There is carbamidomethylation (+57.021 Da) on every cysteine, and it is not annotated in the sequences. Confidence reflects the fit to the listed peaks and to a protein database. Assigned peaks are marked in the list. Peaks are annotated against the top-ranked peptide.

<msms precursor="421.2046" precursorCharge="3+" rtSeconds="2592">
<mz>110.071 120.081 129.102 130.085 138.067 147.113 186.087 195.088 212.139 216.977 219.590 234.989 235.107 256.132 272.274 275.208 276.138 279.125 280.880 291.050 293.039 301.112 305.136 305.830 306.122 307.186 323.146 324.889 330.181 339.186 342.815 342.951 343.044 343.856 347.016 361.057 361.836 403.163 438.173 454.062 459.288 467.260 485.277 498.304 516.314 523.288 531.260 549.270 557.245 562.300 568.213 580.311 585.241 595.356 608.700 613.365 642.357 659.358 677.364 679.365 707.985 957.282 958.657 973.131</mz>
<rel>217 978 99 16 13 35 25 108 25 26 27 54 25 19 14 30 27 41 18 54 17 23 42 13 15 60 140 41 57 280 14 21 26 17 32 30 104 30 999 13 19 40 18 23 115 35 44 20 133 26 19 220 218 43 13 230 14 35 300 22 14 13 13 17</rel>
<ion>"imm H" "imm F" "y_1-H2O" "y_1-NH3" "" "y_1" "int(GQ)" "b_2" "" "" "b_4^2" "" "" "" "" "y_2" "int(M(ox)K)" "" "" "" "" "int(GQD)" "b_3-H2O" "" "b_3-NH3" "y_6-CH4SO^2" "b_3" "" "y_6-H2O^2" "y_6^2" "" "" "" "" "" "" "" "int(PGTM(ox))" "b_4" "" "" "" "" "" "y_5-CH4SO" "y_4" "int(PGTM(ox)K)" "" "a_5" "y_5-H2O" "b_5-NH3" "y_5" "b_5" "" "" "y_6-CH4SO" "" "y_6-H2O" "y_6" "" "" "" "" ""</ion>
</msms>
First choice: HGQDFPGTM(ox)KK (0.99)
Mods: oxidation on M9 | Precursor mass error: -0.1 ppm | Intensity explained: 84% | Backbone bonds with an ion: 8 of 10 | Order not shown by the fragments: H1-G2, T8-M9

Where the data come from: Sample origin: Homo sapiens. For digestion, trypsin was used. Dissociation method: HCD.